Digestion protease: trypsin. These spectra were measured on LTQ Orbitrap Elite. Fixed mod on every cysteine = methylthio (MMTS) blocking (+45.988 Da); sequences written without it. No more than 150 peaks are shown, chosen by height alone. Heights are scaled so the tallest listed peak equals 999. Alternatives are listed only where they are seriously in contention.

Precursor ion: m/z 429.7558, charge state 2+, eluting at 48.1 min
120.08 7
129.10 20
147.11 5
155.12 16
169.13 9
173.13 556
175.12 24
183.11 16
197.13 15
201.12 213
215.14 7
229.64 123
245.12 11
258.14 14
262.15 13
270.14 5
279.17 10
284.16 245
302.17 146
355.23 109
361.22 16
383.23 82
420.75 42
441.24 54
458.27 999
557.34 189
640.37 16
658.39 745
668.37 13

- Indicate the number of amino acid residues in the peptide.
  Its length is 8 residues.

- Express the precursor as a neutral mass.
  Multiplying (m/z − 1.00728) by 2 gives a neutral mass of 857.497 Da.

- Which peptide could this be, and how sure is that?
  SLTVPVSR, probability 99%

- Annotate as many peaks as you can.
  m/z 169.13: int VP-CO
m/z 173.13: a2
m/z 175.12: y1
m/z 183.11: b2-H2O
m/z 197.13: int VP
m/z 201.12: b2
m/z 215.14: int LT
m/z 229.64: y4++
m/z 245.12: y2-NH3
m/z 262.15: y2
m/z 279.17: y5++
m/z 284.16: b3-H2O
m/z 302.17: b3
m/z 361.22: y3
m/z 383.23: b4-H2O
m/z 420.75: p-H2O++
m/z 441.24: y4-NH3
m/z 458.27: y4
m/z 557.34: y5
m/z 658.39: y6

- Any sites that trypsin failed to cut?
  No missed cleavages.

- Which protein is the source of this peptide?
  H-type lectin domain-containing protein (POCTA_138.1.T0940066, A0A8S1WJM2, Paramecium octaurelia), residues 352 to 359; it is shared, with other genes numbering 4.

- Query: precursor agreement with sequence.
  The error is 0.0 ppm, given a calculated m/z of 429.7558.